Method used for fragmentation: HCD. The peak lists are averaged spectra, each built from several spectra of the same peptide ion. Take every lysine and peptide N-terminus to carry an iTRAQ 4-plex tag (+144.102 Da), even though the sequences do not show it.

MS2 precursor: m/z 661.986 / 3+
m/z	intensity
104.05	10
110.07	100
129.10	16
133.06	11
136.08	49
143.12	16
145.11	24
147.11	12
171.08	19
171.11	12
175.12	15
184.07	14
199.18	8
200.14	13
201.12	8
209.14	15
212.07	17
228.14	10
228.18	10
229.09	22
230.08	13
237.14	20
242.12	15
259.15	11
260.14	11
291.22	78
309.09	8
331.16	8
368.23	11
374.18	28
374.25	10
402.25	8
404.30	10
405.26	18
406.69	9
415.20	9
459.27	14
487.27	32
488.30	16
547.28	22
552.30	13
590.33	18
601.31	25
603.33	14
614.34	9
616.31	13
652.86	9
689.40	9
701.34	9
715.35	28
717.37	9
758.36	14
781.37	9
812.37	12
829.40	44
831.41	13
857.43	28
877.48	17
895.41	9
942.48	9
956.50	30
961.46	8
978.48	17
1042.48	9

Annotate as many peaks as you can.
M immonium 104.05
tag ion 145.11
b1 260.14
y1 291.22
b2 374.18
y2-CH4SO 374.25
a3 459.27
b3 487.27
y3-CH4SO 488.30
y3 552.30
b4 601.31
y4-CH4SO 603.33
b5 715.35
y5-CH4SO 717.37
y5 781.37
b6-NH3 812.37
b6 829.40
y6-CH4SO 831.41
y6 895.41
b7 942.48
y7-CH4SO 978.48
y7 1042.48

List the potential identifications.
  DNINNNIFNNDNM(ox)K (confidence 99%)

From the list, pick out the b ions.
b1, b2, b3, b4, b5, b6 and b7.

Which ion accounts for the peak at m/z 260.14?
m/z: 260.14 | Ion: b1 | Description: the first residue (D), charge 1+